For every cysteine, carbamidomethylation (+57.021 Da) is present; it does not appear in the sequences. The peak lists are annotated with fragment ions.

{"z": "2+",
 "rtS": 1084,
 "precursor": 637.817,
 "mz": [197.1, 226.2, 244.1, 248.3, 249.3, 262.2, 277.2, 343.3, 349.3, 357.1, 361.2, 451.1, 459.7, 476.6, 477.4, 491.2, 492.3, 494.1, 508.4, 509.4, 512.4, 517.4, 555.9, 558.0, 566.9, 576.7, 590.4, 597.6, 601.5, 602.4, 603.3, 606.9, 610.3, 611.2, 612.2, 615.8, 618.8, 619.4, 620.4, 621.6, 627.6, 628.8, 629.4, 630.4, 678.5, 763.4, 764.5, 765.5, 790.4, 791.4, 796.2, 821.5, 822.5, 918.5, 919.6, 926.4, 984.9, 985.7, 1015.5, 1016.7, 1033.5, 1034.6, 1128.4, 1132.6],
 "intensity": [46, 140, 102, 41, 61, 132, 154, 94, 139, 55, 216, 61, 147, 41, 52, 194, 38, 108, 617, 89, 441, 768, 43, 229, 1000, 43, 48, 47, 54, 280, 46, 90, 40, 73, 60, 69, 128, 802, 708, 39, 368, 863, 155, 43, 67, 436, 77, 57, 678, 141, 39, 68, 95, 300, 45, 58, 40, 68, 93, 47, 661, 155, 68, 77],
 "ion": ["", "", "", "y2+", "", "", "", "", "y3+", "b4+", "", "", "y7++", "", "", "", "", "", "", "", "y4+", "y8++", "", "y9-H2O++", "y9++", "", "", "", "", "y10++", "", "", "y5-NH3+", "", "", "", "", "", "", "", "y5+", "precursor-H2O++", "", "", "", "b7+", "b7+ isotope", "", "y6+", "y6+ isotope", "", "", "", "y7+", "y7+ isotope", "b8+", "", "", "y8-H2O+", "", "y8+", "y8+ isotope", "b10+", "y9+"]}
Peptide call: AAVDKYDYTTK
How sure: very high, 99%
Alternatives: none
Modified residues: none
Chemical formula: C57H87N13O20
Theoretical neutral mass: 1273.6190 Da
Share of listed intensity explained: 59%
Backbone bonds with an ion: 10 of 10

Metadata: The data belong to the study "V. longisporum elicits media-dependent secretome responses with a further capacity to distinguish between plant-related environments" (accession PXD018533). The sample under study is from Verticillium longisporum. The sample: strain: Vl43; material: culture supernatant (exoproteome); medium: simulated xylem medium; time: 4 days in test medium after 4 days pre-culture. Peptides were generated by digestion with trypsin. Peptides were fragmented with CID and the spectra were recorded on LTQ Orbitrap Velos. Fragments were measured at unit resolution, so match them within 0.5 m/z.